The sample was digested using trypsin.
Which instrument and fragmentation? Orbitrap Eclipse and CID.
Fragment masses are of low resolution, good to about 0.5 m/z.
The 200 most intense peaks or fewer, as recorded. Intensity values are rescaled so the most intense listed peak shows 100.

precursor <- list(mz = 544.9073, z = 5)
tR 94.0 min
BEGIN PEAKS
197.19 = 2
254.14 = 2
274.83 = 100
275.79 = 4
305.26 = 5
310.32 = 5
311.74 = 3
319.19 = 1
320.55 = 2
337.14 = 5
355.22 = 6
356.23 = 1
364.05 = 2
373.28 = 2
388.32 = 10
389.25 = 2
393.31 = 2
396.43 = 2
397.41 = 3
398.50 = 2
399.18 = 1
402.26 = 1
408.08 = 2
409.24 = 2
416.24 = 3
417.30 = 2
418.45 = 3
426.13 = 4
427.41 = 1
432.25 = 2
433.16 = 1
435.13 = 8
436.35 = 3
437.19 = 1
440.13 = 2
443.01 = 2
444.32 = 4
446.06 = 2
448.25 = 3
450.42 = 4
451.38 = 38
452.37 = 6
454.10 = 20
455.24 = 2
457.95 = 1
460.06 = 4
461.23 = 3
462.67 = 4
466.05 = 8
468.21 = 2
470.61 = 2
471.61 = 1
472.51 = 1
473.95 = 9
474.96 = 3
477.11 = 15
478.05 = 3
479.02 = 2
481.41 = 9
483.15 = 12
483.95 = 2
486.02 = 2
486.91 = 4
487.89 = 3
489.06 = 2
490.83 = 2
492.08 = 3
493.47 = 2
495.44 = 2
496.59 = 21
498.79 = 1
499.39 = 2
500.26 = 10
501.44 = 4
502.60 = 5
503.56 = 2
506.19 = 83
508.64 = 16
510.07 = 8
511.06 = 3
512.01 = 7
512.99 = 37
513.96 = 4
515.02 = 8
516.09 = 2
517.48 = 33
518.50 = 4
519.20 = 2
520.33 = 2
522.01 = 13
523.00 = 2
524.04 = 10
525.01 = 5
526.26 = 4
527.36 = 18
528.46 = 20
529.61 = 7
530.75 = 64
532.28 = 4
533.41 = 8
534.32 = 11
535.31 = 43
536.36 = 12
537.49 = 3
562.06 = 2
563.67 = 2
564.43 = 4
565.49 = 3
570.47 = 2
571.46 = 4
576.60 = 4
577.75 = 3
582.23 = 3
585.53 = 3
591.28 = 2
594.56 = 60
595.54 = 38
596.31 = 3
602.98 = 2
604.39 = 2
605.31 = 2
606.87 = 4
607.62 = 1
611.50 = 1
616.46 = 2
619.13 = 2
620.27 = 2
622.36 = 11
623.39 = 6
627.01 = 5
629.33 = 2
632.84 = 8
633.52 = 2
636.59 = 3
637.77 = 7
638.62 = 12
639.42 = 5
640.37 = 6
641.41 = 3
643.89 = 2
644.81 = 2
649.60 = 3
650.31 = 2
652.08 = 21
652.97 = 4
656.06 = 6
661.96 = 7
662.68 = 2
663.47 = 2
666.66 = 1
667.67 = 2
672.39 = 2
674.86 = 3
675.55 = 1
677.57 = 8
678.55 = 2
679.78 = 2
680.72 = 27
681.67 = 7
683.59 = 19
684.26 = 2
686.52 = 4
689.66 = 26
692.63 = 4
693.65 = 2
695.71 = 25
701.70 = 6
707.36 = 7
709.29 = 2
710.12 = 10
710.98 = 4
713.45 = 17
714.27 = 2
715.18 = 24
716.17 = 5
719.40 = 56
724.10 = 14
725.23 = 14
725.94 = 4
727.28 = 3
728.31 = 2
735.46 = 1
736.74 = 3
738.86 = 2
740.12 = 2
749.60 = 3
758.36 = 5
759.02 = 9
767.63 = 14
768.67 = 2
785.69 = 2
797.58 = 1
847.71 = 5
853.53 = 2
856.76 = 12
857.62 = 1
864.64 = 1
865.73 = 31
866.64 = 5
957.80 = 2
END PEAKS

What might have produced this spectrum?
[TMTpro]-THLAYALDLGSSPVPSSTAPK[TMTpro]
Estimated confidence: strong, 95%
Runners-up: none

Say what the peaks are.
  274.83 y2^2
  594.56 y9^2
  451.38 y1
  865.73 b14^2
  680.72 b10^2
  652.08 b9^2
  496.59 y7^2
  724.10 b11^2
  767.63 b12^2
  710.12 y12^2
  481.41 b6^2
  452.37 y1 isotope

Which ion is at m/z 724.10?
Assignment for m/z 724.10: b11^2, i.e. the first 11 residues (THLAYALDLGS), charge 2+.